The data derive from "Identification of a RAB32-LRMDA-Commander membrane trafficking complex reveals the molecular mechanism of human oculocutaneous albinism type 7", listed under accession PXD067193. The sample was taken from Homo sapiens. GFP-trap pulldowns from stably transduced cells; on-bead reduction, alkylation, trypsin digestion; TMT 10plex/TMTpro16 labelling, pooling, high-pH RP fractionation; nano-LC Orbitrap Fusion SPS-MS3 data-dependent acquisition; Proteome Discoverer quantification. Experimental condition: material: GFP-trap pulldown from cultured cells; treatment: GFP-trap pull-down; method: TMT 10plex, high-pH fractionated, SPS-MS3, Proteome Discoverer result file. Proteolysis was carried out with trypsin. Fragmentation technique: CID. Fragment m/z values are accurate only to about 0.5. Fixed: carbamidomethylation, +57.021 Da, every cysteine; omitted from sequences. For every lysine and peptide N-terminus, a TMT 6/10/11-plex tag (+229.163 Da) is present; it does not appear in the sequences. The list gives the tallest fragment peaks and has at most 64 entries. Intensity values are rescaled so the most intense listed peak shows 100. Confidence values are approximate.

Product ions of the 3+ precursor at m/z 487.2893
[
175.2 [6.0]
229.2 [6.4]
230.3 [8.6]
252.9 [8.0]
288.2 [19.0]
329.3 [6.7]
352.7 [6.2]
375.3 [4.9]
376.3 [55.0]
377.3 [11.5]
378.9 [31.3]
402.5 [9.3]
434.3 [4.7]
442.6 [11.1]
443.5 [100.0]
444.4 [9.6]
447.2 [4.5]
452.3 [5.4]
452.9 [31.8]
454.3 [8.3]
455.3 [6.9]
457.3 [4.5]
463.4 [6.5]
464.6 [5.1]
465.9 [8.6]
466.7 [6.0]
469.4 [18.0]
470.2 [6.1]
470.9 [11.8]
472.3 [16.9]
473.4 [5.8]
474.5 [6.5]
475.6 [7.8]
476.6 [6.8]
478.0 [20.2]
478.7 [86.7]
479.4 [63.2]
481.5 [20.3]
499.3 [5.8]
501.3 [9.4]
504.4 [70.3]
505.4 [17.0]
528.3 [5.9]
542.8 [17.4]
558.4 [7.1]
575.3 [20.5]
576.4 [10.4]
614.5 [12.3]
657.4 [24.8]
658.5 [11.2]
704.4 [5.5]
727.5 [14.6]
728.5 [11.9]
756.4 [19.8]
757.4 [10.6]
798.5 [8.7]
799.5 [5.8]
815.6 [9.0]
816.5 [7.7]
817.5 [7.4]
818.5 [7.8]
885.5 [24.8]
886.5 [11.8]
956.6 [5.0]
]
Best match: QVAEVEAQK (confidence 99%)
Elemental formula: C58[13C]8H112N14[15N]2O20; Monoisotopic mass: 1458.8448 Da; Intensity explained: 61%; Bond coverage: 7 of 8; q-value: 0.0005; Protein: Golgin subfamily A member 4 (GOLGA4, Q13439); Position in protein: 841-849; Species: Homo sapiens; Neutral mass: 1458.846 Da; Residues the ladder does not order: Q1-V2
Fragment matches: 443.5 is b6^2+ | 478.7 is b7^2+ | 504.4 is y2 | 376.3 is y1 | 378.9 is b5^2+ | 885.5 is b6 | 657.4 is b4 | 575.3 is y3 | 481.5 is precursor-H2O^3+ | 756.4 is b5 | 288.2 is y3^2+ | 542.8 is b8^2+ or y8-H2O^2+ | 505.4 is y2 13C | 886.5 is b6 13C | 377.3 is y1 13C | 658.5 is b4 13C | 757.4 is b5 13C | 576.4 is y3 13C | 402.5 is y5^2+ | 252.9 is y2^2+ | 558.4 is y3-NH3 | 329.3 is b4^2+ | 352.7 is y4^2+ | 528.3 is b3 | 704.4 is y4 | 956.6 is b7 | 434.3 is b6-H2O^2+ | 457.3 is b2